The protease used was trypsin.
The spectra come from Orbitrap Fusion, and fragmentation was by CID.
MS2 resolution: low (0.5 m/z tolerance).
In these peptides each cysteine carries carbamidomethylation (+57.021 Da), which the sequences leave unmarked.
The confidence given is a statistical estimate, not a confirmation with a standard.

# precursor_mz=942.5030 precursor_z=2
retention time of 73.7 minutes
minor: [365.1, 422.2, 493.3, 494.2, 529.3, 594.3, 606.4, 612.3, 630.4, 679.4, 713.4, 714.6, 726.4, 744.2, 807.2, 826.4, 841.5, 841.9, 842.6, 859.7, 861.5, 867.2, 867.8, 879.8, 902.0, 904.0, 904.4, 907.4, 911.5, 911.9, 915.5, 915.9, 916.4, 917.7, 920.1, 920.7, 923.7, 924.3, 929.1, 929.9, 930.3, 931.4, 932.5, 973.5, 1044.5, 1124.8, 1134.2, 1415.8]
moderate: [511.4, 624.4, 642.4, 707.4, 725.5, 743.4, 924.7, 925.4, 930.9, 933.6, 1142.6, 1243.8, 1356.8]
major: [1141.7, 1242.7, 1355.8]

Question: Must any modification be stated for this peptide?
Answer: No, none to report.

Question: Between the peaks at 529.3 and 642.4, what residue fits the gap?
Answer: The gap equals 113.1 and corresponds to leucine or isoleucine (L/I), which has a residue mass of 113.1.

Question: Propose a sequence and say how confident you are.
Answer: {"GTIASVITPAFFNSIMSK": "very high, 99%"}

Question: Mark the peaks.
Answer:
365.1  y3
511.4  b6-H2O
529.3  b6
624.4  b7-H2O
642.4  b7
679.4  y6
725.5  b8-H2O
743.4  b8
744.2  b8 13C
826.4  y7
911.5  b10
933.6  parent-H2O(2+)
973.5  y8
1044.5  y9
1141.7  y10
1142.6  y10 13C
1242.7  y11
1243.8  y11 13C
1355.8  y12
1356.8  y12 13C

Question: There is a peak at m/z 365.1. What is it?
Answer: m/z 365.1 represents y3, namely the last 3 residues (MSK), charge 1+.

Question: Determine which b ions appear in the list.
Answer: b6, b7, b8 and b10.

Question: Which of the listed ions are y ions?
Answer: y3, y6, y7, y8, y9, y10, y11 and y12.

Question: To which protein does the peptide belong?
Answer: Endochitinase At2g43610 (At2g43610, O22842), residues 86 to 103; it is shared, with other genes numbering 3.